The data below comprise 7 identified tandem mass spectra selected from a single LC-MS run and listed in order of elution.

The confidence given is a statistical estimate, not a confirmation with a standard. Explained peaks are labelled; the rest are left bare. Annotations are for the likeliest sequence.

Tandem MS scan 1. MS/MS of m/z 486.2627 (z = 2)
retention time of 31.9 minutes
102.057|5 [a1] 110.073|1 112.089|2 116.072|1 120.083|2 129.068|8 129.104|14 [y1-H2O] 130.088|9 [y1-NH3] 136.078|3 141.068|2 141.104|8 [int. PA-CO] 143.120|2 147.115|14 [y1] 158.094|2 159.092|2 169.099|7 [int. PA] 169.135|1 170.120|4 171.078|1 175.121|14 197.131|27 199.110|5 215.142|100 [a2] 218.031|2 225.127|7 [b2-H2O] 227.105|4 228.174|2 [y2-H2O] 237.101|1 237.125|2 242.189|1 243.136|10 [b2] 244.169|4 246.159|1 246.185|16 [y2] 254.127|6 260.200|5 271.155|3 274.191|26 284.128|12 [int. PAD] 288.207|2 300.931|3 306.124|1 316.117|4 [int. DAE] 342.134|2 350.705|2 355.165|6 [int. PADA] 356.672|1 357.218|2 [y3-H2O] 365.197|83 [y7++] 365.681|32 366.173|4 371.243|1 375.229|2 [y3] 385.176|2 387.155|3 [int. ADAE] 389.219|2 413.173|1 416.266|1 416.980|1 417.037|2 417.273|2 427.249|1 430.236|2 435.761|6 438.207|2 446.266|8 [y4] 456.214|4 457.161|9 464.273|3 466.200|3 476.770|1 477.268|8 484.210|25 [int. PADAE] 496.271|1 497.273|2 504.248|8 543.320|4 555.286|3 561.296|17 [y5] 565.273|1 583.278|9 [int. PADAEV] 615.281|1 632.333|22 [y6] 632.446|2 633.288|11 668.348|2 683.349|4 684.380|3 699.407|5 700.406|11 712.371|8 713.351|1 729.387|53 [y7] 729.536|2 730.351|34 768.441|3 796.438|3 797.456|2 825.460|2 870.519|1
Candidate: EIPADAEVK [99%]
Modified residues: none; Chemical formula: C42H70N10O16; Precursor mass error: +14.1 ppm; Order taken from the database: E1-I2

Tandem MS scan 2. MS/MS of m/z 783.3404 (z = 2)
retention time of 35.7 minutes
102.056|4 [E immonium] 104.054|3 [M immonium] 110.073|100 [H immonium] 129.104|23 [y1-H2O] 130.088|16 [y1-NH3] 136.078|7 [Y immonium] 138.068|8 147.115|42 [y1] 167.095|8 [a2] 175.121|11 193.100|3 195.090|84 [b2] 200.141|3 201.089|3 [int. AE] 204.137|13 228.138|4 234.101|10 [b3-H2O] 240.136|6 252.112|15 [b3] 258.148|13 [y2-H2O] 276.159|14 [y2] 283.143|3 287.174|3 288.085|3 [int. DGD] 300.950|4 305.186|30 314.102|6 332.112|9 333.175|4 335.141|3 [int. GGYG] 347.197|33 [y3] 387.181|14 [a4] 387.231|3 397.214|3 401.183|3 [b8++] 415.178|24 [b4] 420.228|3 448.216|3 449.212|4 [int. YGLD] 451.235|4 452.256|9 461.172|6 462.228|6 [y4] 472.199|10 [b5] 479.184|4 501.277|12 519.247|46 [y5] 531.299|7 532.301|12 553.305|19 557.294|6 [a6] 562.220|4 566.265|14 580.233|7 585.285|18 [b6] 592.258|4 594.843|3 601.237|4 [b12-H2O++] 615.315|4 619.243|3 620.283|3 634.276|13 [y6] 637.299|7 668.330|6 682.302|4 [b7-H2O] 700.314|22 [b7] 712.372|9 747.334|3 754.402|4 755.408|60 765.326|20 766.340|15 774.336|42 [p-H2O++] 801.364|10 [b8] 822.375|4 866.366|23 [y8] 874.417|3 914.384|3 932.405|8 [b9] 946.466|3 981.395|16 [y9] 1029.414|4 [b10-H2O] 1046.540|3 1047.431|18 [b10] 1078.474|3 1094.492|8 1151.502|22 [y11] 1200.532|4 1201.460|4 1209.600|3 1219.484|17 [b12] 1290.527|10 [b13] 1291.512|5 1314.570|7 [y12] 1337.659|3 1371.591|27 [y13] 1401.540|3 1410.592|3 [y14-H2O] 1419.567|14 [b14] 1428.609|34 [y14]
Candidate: HGGYGLDTMDGDAEK [99%]
Modified residues: none; Chemical formula: C64H96N18O26S; Precursor mass error: +12.7 ppm; Order taken from the database: none

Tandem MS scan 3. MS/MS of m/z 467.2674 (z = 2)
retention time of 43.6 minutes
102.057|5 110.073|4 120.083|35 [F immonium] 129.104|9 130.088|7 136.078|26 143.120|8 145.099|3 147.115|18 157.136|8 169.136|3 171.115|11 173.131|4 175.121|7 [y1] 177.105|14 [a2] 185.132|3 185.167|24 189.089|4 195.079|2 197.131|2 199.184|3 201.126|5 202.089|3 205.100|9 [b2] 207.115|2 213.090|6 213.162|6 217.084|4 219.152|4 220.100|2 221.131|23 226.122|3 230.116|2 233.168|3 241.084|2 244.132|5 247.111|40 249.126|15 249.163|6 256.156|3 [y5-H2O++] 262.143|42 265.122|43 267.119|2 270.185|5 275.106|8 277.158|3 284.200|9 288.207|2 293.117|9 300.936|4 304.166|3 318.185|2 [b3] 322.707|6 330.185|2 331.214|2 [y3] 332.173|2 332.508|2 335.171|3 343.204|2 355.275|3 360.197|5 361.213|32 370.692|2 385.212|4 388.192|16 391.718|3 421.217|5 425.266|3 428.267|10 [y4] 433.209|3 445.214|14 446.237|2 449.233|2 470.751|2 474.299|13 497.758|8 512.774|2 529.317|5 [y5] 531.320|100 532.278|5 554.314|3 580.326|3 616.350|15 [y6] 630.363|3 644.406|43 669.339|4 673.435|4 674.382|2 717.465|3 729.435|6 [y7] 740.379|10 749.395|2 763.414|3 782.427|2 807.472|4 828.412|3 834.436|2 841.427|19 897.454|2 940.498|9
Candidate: GFLSTPVGR [90%]
Modified residues: none; Chemical formula: C42H68N12O12; Precursor mass error: +13.1 ppm; Order taken from the database: G1-F2, V7-G8
Likely also present: LVTFVTGEEHIR, 3+, precursor 467.59. Ions: b2 = 213.162, y2 = 288.207, y3 = 425.266, y4 = 554.314, y6 = 740.379, y7 = 841.427, y8 = 940.498

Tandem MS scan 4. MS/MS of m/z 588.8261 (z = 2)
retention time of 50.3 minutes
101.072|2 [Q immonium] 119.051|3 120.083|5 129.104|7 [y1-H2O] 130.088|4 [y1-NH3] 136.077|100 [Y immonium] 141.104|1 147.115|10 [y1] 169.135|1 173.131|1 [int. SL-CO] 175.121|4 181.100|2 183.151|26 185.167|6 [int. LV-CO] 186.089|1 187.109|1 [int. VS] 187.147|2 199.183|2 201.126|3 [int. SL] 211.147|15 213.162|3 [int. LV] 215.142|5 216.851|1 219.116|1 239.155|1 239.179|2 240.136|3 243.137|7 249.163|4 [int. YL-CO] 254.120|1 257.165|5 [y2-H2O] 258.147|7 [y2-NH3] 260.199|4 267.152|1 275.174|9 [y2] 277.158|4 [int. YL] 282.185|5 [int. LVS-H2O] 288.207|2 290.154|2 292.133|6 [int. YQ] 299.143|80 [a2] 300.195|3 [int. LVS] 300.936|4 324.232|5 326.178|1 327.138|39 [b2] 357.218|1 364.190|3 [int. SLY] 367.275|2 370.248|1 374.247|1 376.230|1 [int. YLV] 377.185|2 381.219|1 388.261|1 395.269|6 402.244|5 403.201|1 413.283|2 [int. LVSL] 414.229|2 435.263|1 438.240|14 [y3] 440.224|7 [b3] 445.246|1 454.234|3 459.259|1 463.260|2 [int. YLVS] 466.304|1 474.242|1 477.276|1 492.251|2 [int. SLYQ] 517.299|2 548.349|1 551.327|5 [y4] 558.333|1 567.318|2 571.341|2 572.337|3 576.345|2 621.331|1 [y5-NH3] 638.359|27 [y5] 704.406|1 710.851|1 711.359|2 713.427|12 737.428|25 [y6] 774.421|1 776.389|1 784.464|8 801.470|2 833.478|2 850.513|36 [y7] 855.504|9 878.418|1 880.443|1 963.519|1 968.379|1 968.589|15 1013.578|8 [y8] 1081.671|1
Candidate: YYLVSLYQK [99%]
Modified residues: none; Chemical formula: C58H85N11O15; Precursor mass error: +12.7 ppm; Organism: Leuconostoc gasicomitatum; Order taken from the database: none

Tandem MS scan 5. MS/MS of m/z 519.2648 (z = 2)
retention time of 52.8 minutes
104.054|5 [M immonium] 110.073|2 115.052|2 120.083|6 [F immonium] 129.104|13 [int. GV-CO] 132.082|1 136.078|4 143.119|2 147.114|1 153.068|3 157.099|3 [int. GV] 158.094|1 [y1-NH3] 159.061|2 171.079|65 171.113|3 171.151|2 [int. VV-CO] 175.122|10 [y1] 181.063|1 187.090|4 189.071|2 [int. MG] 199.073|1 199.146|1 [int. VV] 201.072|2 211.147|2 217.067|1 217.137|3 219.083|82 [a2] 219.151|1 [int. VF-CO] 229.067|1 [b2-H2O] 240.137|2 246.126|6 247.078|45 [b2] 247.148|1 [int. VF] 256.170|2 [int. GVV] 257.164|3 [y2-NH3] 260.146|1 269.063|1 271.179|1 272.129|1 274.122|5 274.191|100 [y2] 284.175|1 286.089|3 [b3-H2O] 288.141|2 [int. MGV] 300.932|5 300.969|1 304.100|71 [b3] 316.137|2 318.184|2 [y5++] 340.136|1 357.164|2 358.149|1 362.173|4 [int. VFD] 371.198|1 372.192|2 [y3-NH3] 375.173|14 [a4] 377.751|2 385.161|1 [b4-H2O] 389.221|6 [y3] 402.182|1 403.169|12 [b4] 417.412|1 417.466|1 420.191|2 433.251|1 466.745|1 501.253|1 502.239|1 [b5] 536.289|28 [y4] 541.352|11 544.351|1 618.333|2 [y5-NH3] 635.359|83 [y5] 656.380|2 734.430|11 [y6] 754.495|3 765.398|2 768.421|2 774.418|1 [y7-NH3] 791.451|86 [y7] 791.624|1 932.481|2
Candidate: DMGVVFDVR [99%]
Modified residues: none; Chemical formula: C45H72N12O14S; Precursor mass error: +13.4 ppm; Organism: Leuconostoc gasicomitatum; Order taken from the database: D1-M2

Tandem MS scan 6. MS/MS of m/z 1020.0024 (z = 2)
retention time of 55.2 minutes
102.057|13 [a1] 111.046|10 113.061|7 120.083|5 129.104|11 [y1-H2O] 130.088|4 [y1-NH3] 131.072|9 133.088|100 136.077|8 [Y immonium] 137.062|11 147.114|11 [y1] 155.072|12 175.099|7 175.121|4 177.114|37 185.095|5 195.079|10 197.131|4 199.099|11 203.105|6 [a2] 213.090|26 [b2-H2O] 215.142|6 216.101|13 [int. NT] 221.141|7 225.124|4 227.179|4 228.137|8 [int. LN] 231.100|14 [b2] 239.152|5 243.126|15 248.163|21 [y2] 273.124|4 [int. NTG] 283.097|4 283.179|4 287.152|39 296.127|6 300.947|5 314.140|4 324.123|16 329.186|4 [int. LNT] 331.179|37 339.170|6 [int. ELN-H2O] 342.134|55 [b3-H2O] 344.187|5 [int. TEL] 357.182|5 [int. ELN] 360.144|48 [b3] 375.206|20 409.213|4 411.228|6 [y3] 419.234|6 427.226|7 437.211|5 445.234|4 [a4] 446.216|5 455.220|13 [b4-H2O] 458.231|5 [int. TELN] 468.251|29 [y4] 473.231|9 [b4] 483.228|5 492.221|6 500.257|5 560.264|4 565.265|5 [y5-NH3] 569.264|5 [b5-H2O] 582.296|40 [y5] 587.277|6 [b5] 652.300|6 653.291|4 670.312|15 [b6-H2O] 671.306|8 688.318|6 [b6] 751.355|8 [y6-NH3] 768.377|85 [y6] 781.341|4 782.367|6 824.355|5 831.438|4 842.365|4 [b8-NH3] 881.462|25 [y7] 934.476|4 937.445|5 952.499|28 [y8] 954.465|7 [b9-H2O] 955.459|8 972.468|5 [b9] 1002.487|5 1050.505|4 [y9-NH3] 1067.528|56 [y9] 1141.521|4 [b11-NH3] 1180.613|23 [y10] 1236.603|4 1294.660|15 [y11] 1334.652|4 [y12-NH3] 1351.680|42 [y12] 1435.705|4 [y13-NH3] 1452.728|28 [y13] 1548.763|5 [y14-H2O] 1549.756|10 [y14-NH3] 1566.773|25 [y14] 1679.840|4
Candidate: ETELNTGNIDAIWNGYTK [99%]
Modified residues: none; Chemical formula: C89H135N23O32; Precursor mass error: +12.7 ppm; Order taken from the database: E1-T2

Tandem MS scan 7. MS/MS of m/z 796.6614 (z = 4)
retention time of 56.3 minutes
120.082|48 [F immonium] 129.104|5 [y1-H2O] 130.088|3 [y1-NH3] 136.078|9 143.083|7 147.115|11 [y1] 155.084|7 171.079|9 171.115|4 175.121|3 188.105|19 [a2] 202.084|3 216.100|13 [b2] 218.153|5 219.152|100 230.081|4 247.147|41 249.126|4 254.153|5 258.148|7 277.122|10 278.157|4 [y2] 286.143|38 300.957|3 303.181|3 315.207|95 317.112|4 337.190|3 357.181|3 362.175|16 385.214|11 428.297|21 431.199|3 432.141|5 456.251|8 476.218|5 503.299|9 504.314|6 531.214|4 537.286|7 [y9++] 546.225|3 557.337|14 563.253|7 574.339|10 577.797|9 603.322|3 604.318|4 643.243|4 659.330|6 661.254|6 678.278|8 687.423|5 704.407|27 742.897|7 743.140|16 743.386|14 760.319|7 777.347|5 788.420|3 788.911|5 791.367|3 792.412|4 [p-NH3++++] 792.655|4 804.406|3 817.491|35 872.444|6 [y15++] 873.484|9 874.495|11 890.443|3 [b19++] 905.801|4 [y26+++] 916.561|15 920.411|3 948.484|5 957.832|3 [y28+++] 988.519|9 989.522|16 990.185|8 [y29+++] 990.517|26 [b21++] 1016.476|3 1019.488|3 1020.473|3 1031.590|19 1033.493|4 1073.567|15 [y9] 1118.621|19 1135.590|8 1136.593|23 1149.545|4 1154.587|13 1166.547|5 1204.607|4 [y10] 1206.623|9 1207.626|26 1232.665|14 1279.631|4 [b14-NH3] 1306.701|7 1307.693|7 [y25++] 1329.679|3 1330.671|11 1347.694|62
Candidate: NTPGVTGFLGSHGAGSKPNSLMPEEVDLLMK [90%]
Modified residues: none; Chemical formula: C138H223N37O45S2; Precursor mass error: +13.3 ppm; Order taken from the database: N1-T2, G4-V5, G7-S16, K17-N19, S20-L21, P23-L29
Likely also present: DGIVAFDGEIASLQR, 2+, precursor 795.92. Ions: y1 = 175.121, b3 = 286.143, y2 = 303.181, b4 = 385.214, b5 = 456.251, y4 = 503.299, y5 = 574.339, b6 = 603.322, y6 = 687.423, y8 = 873.484, y9 = 988.519, y10 = 1135.590, y11 = 1206.623

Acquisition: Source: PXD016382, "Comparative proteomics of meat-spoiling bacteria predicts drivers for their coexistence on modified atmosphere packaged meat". Sample details: material: bacterial cells; medium: meat simulation medium; time: exponential growth phase. Digestion was done with trypsin. Acquired on Q Exactive HF-X with HCD.